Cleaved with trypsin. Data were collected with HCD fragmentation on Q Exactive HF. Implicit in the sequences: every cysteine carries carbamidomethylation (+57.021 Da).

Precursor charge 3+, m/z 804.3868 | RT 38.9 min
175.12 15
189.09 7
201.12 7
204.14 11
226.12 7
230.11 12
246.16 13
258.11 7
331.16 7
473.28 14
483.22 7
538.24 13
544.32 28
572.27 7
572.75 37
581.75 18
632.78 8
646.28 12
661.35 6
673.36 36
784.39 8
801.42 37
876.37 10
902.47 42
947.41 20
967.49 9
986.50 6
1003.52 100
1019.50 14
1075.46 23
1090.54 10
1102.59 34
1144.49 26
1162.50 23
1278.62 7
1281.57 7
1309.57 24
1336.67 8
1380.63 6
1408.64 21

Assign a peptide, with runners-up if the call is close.
1) TSESERDAAQSFVTTQEANLAR: firm, 98%

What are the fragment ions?
- 175.12: y1
- 189.09: b2
- 201.12: VT internal
- 230.11: TQ internal
- 246.16: y2
- 258.11: QE internal
- 331.16: TTQ internal
- 473.28: y4
- 538.24: b10++
- 544.32: y5
- 572.75: b11-H2O++
- 581.75: b11++
- 646.28: b12-H2O++
- 673.36: y6
- 784.39: y7-NH3
- 801.42: y7
- 876.37: b8
- 902.47: y8
- 947.41: b9
- 986.50: y9-NH3
- 1003.52: y9
- 1075.46: b10
- 1102.59: y10
- 1144.49: b11-H2O
- 1162.50: b11
- 1281.57: a12
- 1309.57: b12
- 1336.67: y12
- 1380.63: a13
- 1408.64: b13

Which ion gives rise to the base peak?
What appears at m/z 1003.52 is y9, namely the last 9 residues (TTQEANLAR), charge 1+.